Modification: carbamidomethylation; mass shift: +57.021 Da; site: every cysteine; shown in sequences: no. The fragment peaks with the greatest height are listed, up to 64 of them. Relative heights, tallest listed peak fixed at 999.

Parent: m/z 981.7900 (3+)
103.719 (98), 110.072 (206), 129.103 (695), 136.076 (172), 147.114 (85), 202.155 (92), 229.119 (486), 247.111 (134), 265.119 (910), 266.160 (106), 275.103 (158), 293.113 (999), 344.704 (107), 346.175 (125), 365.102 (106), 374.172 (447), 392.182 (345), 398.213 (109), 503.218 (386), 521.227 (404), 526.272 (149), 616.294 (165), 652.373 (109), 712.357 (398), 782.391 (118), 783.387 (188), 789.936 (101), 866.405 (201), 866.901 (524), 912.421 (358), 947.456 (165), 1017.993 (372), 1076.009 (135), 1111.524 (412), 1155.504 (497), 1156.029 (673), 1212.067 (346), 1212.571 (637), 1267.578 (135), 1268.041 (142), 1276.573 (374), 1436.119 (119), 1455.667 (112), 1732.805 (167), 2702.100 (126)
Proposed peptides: {"EYVELCDAAGRPDQEVAQEAWQNHK": 0.99}
PTMs: only the fixed ones
Calculated monoisotopic mass: 2942.3253 Da
Precursor mass error: +7.8 ppm
Protein match: Ubiquitin carboxyl-terminal hydrolase 11 (USP11, P51784)
Residues: 423-447
Protein's organism: Homo sapiens
Explained peaks:
110.072 immonium H
129.103 y1-H2O
136.076 immonium Y
147.114 y1
229.119 int VE
265.119 a2
266.160 y2-H2O
275.103 b2-H2O
293.113 b2
374.172 b3-H2O
392.182 b3
398.213 y3
503.218 b4-H2O
521.227 b4
526.272 y4
616.294 b5-H2O
712.357 y5
783.387 y6
912.421 y7
1017.993 y18(2+)
1111.524 y9
1155.504 y20(2+)
1212.067 y21(2+)
1212.571 y21(2+) 13C
1267.578 y22-H2O(2+)
1276.573 y22(2+)

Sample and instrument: The sample was prepared from Homo sapiens. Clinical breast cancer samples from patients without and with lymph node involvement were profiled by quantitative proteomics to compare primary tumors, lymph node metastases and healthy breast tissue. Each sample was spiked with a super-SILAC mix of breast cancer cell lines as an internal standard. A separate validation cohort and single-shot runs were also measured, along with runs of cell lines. Sample conditions: material: cell line. Proteolytic enzyme: trypsin. Fragmentation was carried out by HCD.